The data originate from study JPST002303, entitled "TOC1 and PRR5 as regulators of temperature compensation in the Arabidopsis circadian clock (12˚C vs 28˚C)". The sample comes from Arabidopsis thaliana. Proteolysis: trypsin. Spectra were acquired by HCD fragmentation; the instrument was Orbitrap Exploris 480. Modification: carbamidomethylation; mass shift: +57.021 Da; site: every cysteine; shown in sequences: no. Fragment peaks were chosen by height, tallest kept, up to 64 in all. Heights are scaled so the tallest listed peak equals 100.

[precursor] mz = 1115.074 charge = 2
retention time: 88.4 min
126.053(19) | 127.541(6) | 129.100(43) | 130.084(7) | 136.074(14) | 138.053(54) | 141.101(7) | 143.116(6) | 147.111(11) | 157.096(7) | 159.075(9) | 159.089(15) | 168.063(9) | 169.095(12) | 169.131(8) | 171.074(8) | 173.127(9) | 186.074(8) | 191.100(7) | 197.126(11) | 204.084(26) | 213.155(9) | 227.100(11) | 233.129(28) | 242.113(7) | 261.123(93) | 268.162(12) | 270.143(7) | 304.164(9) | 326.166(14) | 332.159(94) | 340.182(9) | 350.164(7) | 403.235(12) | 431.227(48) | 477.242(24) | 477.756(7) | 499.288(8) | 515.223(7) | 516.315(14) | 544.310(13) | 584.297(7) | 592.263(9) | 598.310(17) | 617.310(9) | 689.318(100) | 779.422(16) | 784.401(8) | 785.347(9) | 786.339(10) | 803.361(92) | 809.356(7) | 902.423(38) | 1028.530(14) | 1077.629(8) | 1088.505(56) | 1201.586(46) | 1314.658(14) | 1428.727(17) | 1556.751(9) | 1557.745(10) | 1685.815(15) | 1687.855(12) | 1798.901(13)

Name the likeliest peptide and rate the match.
M(+15.99)LAVLEQNILWVNPDCGLK
Reliability: 0.99

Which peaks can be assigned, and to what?
689.318 (y6); 332.159 (b3); 261.123 (b2); 803.361 (y7); 1088.505 (y9); 431.227 (b4); 1201.586 (y10); 129.100 (y1-H2O); 902.423 (y8); 233.129 (a2); 477.242 (y4); 1428.727 (y12); 1685.815 (y14); 159.089 (W immonium); 516.315 (a5); 1314.658 (y11); 1028.530 (b9); 1798.901 (y15); 544.310 (b5); 268.162 (b3-CH4SO); 403.235 (a4); 197.126 (b2-CH4SO); 147.111 (y1); 786.339 (y7-NH3); 1557.745 (y13 13C); 592.263 (y5); 304.164 (a3); 1556.751 (y13); 213.155 (int. VL); 785.347 (y7-H2O); 130.084 (y1-NH3)